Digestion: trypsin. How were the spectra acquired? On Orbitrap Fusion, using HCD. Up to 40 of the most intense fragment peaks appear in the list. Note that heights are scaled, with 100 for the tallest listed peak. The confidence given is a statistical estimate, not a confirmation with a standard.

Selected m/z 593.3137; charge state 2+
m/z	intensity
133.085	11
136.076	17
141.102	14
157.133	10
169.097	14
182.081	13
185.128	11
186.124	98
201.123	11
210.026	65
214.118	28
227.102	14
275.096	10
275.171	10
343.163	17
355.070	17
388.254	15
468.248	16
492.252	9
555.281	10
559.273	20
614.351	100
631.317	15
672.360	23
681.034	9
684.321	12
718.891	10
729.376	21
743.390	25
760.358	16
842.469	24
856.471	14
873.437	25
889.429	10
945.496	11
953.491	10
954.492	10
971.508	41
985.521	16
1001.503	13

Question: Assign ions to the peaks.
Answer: 468.25 (y4), 631.32 (y5 +Y), 760.36 (y6 +E), 873.44 (y7 +L), 1001.50 (y8 +Q), 185.13 (b2 +AI), 492.25 (y8-18(2+)), 157.13 (a2), 136.08 (immonium Y)

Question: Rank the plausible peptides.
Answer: {"AIQLEYSEAR(+6.02)": "99%"}